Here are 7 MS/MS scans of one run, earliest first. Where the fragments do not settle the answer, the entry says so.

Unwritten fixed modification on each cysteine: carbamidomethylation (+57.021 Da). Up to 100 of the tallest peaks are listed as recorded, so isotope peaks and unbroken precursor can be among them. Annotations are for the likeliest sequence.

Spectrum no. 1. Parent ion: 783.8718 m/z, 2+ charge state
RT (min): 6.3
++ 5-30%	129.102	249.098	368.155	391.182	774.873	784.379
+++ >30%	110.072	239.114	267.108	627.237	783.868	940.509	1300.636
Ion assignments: 267.108: b2; 783.868: p++; 627.237: b6; 110.072: imm H; 940.509: y8; 1300.636: y12; 239.114: a2; 774.873: p-H2O++; 249.098: b2-H2O; 391.182: y3; 129.102: y1-H2O; 368.155: b3
Best hit: HETSGDPNPIKDEK
Estimated probability: 90%

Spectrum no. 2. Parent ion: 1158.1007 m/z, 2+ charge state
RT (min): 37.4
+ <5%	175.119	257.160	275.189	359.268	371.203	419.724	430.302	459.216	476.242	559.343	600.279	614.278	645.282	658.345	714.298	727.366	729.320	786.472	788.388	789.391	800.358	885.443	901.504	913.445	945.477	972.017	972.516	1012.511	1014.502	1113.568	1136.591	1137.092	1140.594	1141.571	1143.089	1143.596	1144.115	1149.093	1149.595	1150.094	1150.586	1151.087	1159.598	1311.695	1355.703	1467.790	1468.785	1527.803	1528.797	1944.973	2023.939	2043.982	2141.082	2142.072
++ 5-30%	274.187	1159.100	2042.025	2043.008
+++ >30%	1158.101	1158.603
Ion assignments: 1158.603: p++ isotope; 1158.101: p++; 1159.100: p++ 2nd isotope; 274.187: y2; 2042.025: b21; 1149.595: p-H2O++ isotope; 1159.598: p++ 3rd isotope; 175.119: y1; 1149.093: p-H2O++; 788.388: y7; 972.017: y19++; 972.516: y19++ isotope; 1150.094: p-H2O++ 2nd isotope; 275.189: y2 isotope; 2141.082: b22; 1014.502: y9-NH3; 1527.803: b16; 1150.586: p-H2O++ 3rd isotope; 789.391: y7 isotope; 1467.790: y13-NH3; 2142.072: b22 isotope; 1113.568: y10-NH3; 371.203: y3-H2O; 1468.785: y13-NH3 isotope; 1012.511: b21-H2O++; 257.160: y2-NH3; 614.278: PSQSDV internal; 1528.797: b16 isotope; 714.298: b9-H2O; 476.242: y4; 645.282: b8; 459.216: y4-NH3
Best hit: VSGEASGGSVLQLVSRPSQSDVR
Estimated probability: 60%

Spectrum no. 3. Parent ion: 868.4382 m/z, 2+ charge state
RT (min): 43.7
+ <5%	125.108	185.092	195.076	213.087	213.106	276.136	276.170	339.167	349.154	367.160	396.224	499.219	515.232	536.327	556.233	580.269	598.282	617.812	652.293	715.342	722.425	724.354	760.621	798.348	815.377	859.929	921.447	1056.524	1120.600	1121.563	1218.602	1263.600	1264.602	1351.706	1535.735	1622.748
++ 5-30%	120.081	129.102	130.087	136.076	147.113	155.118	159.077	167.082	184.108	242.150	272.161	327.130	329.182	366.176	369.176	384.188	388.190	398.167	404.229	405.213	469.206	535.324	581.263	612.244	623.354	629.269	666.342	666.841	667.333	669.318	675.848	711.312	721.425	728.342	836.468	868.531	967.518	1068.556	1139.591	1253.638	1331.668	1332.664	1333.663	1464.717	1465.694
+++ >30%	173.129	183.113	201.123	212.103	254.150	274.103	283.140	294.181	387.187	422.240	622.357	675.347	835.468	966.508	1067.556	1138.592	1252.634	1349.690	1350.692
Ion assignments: 1349.690: y12; 1067.556: y9; 201.123: b2; 675.347: y12++; 622.357: y5; 212.103: PN internal; 966.508: y8; 387.187: b4; 1350.692: y12 isotope; 283.140: PNA internal; 835.468: y7; 1138.592: y10; 274.103: SAD internal; 294.181: y2; 183.113: b2-H2O; 173.129: a2; 254.150: b3-H2O; 1252.634: y11; 422.240: y3; 675.848: y12++ isotope; 1068.556: y9 isotope; 666.841: y12-NH3++; 721.425: y6; 147.113: y1; 405.213: y3-NH3; 129.102: y1-H2O; 535.324: y4; 1139.591: y10 isotope; 666.342: y12-H2O++; 967.518: y8 isotope; 404.229: y3-H2O; 159.077: SA internal; 120.081: imm F; 184.108: PN-CO internal; 384.188: PNAT internal; 398.167: ADPN internal; 836.468: y7 isotope; 272.161: b3; 130.087: y1-NH3; 1253.638: y11 isotope; 669.318: b7; 327.130: DPN internal; 1464.717: y13; 1332.664: y12-NH3; 369.176: b4-H2O; 329.182: SLQ internal; 581.263: b6-NH3; 629.269: PNATMN internal; 388.190: b4 isotope; 1333.663: y12-NH3 isotope; 1331.668: y12-H2O; 242.150: LQ internal; 213.087: DP internal; 724.354: y13-NH3++; 213.106: PN internal isotope; 652.293: b7-NH3; 185.092: DP-CO internal; 722.425: y6 isotope; 598.282: b6; 580.269: b6-H2O; 276.170: y2-H2O; 617.812: y11-H2O++; 515.232: PNATM internal; 859.929: p-NH3++; 1121.563: y10-NH3; 276.136: QF internal; 536.327: y4 isotope; 1351.706: y12 2nd isotope
Best hit: LSADPNATMNVSLQFK
Estimated probability: 99%

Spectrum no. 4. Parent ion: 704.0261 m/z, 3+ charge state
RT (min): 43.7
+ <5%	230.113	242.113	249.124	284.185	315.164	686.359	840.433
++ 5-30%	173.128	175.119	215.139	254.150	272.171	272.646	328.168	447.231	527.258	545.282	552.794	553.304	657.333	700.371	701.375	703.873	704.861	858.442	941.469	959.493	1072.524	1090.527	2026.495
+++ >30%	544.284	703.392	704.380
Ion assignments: 544.284: y5; 272.646: y5++; 175.119: y1; 700.371: y7; 858.442: y9; 254.150: b3-H2O; 959.493: y10; 527.258: y5-NH3; 1072.524: y11-H2O; 701.375: y7 isotope; 447.231: y4; 215.139: TI internal; 1090.527: y11; 840.433: y9-H2O; 249.124: TF internal; 230.113: TQ internal; 315.164: GTGV internal
Best hit: GTITTQGTFLMTGTGVPSANR
Estimated probability: 90%

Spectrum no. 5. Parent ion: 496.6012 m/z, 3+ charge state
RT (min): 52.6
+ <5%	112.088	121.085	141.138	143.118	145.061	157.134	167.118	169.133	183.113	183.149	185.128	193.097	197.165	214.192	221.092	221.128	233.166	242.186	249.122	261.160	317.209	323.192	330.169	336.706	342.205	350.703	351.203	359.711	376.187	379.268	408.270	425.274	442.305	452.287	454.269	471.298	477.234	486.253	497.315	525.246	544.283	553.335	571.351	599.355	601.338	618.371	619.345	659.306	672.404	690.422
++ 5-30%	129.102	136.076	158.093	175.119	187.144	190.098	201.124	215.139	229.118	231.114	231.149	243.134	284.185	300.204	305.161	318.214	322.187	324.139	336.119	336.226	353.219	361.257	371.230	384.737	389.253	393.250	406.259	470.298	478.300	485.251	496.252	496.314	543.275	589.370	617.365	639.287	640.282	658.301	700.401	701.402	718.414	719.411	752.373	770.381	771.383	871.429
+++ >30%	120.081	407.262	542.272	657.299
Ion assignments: 657.299: y5; 542.272: y4; 120.081: imm F; 136.076: imm Y; 322.187: y2; 658.301: y5 isotope; 470.298: b4; 175.119: y1; 700.401: b6-H2O; 718.414: b6; 617.365: b5; 543.275: y4 isotope; 305.161: y2-NH3; 770.381: y6; 187.144: TL-CO internal; 485.251: y3; 639.287: y5-H2O; 229.118: EV internal; 371.230: b3; 158.093: y1-NH3; 243.134: LE internal; 336.119: DGY internal; 752.373: y6-H2O; 201.124: EV-CO internal; 871.429: y7; 215.139: TL internal; 353.219: b3-H2O; 589.370: a5; 701.402: b6-H2O isotope; 771.383: y6 isotope; 231.114: FT-H2O internal; 350.703: b6-H2O++; 659.306: y5 2nd isotope; 471.298: b4 isotope; 342.205: LEV internal; 442.305: a4; 690.422: a6; 618.371: b5 isotope; 121.085: imm F isotope; 193.097: GY-CO internal; 376.187: EVF internal; 249.122: FT internal; 242.186: b2; 477.234: EVFT internal; 359.711: b6++; 452.287: b4-H2O; 112.088: imm R-NH3; 525.246: y4-NH3; 599.355: b5-H2O; 330.169: TLD internal; 486.253: y3 isotope; 221.128: FT-CO internal; 214.192: a2; 221.092: GY internal; 323.192: y2 isotope; 544.283: y4 2nd isotope; 351.203: b6-H2O++ isotope
Best hit: KLEVFTLDGYFR
Estimated probability: 99%

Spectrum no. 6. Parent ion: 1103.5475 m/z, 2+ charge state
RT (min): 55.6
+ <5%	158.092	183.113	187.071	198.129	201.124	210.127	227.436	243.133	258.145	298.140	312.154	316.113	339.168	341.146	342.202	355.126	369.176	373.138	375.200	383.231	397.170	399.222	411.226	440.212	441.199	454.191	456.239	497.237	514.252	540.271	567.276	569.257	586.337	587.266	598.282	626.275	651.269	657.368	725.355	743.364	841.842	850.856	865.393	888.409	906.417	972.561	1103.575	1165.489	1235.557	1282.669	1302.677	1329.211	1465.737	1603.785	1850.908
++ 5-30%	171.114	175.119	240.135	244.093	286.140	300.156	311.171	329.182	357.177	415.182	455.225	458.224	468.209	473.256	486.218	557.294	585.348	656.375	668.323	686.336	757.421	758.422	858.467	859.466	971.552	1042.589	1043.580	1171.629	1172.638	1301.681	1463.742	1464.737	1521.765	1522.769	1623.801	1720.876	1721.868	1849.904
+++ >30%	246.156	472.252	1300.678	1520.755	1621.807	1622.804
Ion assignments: 472.252: y4; 1621.807: y15; 1520.755: y14; 1622.804: y15 isotope; 1300.678: y12; 246.156: y2; 858.467: y8; 1521.765: y14 isotope; 1171.629: y11; 1720.876: y16; 1042.589: y10; 244.093: b3; 1463.742: y13; 971.552: y9; 486.218: b5; 473.256: y4 isotope; 757.421: y7; 1721.868: y16 isotope; 329.182: a4; 1301.681: y12 isotope; 656.375: y6; 1172.638: y11 isotope; 1464.737: y13 isotope; 300.156: GLE internal; 415.182: DGLE internal; 357.177: b4; 286.140: DGL internal; 1623.801: y15 2nd isotope; 175.119: y1; 171.114: GL internal; 1849.904: y17; 240.135: VTG-H2O internal; 859.466: y8 isotope; 455.225: y4-NH3; 686.336: b7; 458.224: a5; 1522.769: y14 2nd isotope; 468.209: b5-H2O; 758.422: y7 isotope; 668.323: b7-H2O; 298.140: PEA internal; 258.145: VTG internal; 1465.737: y13 2nd isotope; 1603.785: y15-H2O; 1282.669: y12-H2O; 743.364: b8; 411.226: AIPE internal; 187.071: b2; 399.222: GLEV internal; 888.409: b9-H2O; 201.124: VT internal; 906.417: b9; 339.168: b4-H2O; 1235.557: b12; 972.561: y9 isotope; 1850.908: y17 isotope; 243.133: LE internal; 1302.677: y12 2nd isotope; 375.200: y3; 725.355: b8-H2O; 567.276: b6-H2O; 183.113: VT-H2O internal; 383.231: TAIP internal; 342.202: LEV internal; 158.092: y1-NH3
Best hit: ADGLEVTGYEEALTTAIPEAR
Estimated probability: 99%

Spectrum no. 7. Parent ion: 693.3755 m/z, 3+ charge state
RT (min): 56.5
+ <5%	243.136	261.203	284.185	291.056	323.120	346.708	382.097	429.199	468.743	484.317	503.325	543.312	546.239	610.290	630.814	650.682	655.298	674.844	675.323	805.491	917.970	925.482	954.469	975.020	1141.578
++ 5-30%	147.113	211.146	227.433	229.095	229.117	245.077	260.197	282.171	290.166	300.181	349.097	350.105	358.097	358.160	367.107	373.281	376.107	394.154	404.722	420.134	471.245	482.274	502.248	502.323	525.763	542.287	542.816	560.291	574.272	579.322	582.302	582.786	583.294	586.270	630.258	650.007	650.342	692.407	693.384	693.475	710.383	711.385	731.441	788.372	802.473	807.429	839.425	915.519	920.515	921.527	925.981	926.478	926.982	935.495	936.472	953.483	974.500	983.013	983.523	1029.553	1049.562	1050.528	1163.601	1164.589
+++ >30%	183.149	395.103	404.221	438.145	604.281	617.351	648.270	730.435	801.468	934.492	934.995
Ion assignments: 730.435: y6; 183.149: a2; 934.492: y16++; 934.995: y16++ isotope; 617.351: y5; 801.468: y7; 925.981: y16-NH3++; 211.146: b2; 926.478: y16-NH3++ isotope; 147.113: y1; 260.197: y2; 502.323: y4; 710.383: PRLDID internal; 358.160: IDE internal; 920.515: b8; 915.519: y8; 692.407: PPRLDI internal; 1049.562: b9; 935.495: y16++ 2nd isotope; 1163.601: b10; 373.281: y3; 731.441: y6 isotope; 983.013: y17++; 482.274: PRLD internal; 802.473: y7 isotope; 579.322: PPRLD internal; 471.245: LDEL internal; 974.500: y17-NH3++; 711.385: PRLDID internal isotope; 926.982: y16-NH3++ 2nd isotope; 582.302: b10++; 1029.553: y9; 1141.578: y10-NH3; 805.491: b7; 429.199: ALDE internal; 630.814: b11-NH3++; 674.844: b12++; 261.203: y2 isotope; 346.708: b6++; 484.317: y4-H2O; 925.482: y16-H2O++; 503.325: y4 isotope
Best hit: LPPRLDIDENNALDELLK
Estimated probability: 98%

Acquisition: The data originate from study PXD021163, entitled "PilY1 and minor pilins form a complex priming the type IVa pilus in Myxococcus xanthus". The biological source of the sample is Myxococcus xanthus DK 1622. The protein sample was treated with trypsin for digestion. Source instrument: Q Exactive.